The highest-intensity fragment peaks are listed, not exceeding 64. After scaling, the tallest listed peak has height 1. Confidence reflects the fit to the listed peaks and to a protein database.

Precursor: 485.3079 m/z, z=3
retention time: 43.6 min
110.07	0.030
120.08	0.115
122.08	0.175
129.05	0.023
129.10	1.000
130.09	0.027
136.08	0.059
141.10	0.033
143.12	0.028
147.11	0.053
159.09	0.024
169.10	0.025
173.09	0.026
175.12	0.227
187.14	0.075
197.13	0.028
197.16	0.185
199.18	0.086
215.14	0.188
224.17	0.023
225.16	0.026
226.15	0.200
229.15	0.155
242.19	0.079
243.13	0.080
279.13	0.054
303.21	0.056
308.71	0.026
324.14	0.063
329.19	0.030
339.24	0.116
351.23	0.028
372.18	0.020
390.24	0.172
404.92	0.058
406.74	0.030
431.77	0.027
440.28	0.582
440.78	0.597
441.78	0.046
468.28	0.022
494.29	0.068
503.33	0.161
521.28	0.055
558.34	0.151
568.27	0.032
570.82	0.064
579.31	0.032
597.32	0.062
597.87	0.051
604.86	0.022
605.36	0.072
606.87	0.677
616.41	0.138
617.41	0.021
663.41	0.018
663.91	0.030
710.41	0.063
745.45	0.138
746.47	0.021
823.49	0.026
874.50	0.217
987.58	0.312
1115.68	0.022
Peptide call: KIPKLEELLSKR (near certain)
Mods: none; Elemental formula: C66H120N18O18; Calculated mass: 1452.9028 Da; Cleavages seen: 11 of 11; Protein match: Intraflagellar transport protein 56 (IFT56, A0AVF1); Species: Homo sapiens; Measured neutral mass: 1452.902 Da
Peaks accounted for: 175.12 (y1) | 303.21 (y2) | 390.24 (y3) | 503.33 (y4) | 616.41 (y5) | 308.71 (y5++) | 745.45 (y6) | 874.50 (y7) | 987.58 (y8) | 494.29 (y8++) | 1115.68 (y9) | 558.34 (y9++) | 606.87 (y10++) | 404.92 (y10+++) | 663.41 (y11++) | 242.19 (b2) | 339.24 (b3) | 597.87 (y10-H2O++) | 224.17 (b2-H2O) | 225.16 (b2-NH3) | 372.18 (internal LEE) | 597.32 (internal PKLEE) | 710.41 (internal PKLEEL) | 663.91 (y11++ isotope)

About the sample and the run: Sample species: Homo sapiens. Digest: trypsin. Fragmented by HCD.